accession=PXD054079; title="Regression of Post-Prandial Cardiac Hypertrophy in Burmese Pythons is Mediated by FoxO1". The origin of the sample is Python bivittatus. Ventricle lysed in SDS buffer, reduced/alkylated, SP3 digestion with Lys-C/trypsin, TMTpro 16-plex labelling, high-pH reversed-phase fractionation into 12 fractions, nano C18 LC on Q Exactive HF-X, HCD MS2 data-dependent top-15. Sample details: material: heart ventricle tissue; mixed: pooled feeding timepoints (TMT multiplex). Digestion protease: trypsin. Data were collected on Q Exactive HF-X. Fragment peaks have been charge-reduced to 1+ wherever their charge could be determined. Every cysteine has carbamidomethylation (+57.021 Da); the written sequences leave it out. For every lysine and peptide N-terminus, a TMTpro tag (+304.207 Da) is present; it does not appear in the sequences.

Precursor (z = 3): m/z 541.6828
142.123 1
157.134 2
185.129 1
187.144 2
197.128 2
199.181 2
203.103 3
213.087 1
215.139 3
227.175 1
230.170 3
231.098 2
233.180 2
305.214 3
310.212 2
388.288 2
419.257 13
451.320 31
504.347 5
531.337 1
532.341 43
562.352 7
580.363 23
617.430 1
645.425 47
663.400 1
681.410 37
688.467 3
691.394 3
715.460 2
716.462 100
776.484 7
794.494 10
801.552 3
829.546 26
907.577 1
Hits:
  NILAILTEK | firm
PTMs: only the fixed ones
Formula: C62[13C]14H133N13[15N]4O20
Species: Python bivittatus
Precursor neutral mass: 1622.027 Da
Explained peaks: internal LA-CO = 157.13, internal LA = 185.13, internal LT-CO = 187.14, internal LT-H2O = 197.13, internal IL-CO = 199.18, internal TE-CO = 203.10, internal TE-H2O = 213.09, internal LT = 215.14, internal IL = 227.18, internal TE = 231.10, cleaved tag = 305.21, b1 = 419.26, y1 = 451.32, a2 = 504.35, b2 = 532.34, y2-H2O = 562.35, y2 = 580.36, a3 = 617.43, b3 = 645.43, y3-H2O = 663.40, y3 = 681.41, a4 = 688.47, b4 = 716.46, y4-H2O = 776.48, y4 = 794.49, a5 = 801.55, b5 = 829.55, y5 = 907.58